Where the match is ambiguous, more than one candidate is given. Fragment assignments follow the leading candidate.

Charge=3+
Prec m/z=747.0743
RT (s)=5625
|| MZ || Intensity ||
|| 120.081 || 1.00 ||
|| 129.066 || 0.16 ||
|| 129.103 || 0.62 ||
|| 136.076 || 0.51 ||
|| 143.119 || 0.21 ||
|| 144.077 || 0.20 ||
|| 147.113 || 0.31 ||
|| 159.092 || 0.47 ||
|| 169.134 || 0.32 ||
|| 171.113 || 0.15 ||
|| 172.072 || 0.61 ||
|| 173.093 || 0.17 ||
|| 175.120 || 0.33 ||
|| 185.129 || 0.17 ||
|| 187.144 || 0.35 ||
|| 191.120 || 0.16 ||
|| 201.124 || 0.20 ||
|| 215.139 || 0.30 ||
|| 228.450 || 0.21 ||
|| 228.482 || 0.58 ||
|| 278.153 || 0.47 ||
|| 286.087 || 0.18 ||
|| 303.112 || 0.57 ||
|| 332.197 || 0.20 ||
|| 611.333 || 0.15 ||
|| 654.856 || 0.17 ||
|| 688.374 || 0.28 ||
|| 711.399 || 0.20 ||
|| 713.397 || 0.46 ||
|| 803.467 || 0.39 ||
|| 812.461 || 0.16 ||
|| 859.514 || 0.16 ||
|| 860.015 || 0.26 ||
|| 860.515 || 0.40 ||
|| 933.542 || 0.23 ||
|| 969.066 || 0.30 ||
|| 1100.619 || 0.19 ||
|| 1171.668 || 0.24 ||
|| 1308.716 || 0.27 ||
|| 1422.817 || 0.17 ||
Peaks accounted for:
147.113  y1+
278.153  y2+
1100.619  y9+
1171.668  y10+
1308.716  y11+
654.856  y11++
711.399  y12++
803.467  y14++
860.015  y15++
933.542  y16++
969.066  y17++
172.072  b2+
303.112  b3+
129.103  y1-H2O+
286.087  b3-NH3+
144.077  a2+
185.129  int LA
332.197  int AFL
120.081  imm. F
860.515  y15++ isotope
Putative peptide: NGMAFLAIIHALRPDLIDMK (prob. 0.99)
Mods: none
Precursor mass error: -0.3 ppm
Backbone bonds with an ion: 11 of 19
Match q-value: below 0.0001
From protein: Nesprin-2 (SYNE2, Q8WXH0)
Residues: 212-231

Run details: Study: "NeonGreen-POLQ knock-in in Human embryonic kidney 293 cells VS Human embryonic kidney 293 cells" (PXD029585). The sample originates from Homo sapiens. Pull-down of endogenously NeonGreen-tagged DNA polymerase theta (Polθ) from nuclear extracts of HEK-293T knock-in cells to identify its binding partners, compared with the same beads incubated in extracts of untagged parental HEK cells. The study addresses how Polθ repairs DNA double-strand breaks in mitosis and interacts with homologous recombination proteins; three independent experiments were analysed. Experimental condition: strain: HEK-293T; material: nuclear extract; extract: mNeonGreen-Trap immunoprecipitation. The protease here was trypsin. Recorded with HCD fragmentation (instrument: Orbitrap Exploris 480).